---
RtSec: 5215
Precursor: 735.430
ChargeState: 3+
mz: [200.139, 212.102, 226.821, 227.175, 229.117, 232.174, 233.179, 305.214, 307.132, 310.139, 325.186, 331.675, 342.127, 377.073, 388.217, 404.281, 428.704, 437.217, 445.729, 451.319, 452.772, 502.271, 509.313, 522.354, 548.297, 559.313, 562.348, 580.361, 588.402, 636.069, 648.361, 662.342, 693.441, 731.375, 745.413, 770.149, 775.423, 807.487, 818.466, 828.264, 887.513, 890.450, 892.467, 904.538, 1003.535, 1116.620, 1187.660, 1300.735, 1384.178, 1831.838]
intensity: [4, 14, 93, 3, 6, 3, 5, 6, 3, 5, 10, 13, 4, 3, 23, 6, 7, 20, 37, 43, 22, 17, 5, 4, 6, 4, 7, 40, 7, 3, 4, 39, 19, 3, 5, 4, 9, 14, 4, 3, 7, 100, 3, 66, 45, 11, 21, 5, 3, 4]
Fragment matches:
  451.32 y1
  580.36 y2
  693.44 y3
  807.49 y4
  904.54 y5
  452.77 y5++
  509.31 y6++
  548.30 b2
  662.34 b3
  775.42 b4
  890.45 b5
  1003.54 b6
  1116.62 b7
  1187.66 b8
  1300.74 b9
  562.35 y2-H2O
  887.51 y5-NH3
  212.10 int. PN
  227.18 int. LL
  229.12 int. LD
  325.19 int. LPN
  305.21 tag ion
Peptide: (tmtpro)-ENNLDLLALPNLEK(tmtpro)
Reliability: 99%
Formula: C86[13C]14H168N20[15N]4O30 | Matched intensity: 63% | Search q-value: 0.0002 | Residues the ladder does not order: E1-N2

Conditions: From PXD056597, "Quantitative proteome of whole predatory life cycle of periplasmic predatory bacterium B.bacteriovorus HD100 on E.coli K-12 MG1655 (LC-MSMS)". Origin (species): Bdellovibrio bacteriovorus HD100. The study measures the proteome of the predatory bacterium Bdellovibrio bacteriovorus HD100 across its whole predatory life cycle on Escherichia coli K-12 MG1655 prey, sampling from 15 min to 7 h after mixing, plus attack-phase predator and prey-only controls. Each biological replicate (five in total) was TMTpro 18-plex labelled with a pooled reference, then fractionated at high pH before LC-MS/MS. Recorded for this sample: strain: HD100 and K-12 MG1655; material: cell pellet; genotype: wild type; medium: Ca/HEPES buffer. Proteins were cut into peptides with trypsin. The spectra were recorded on Orbitrap Fusion Lumos.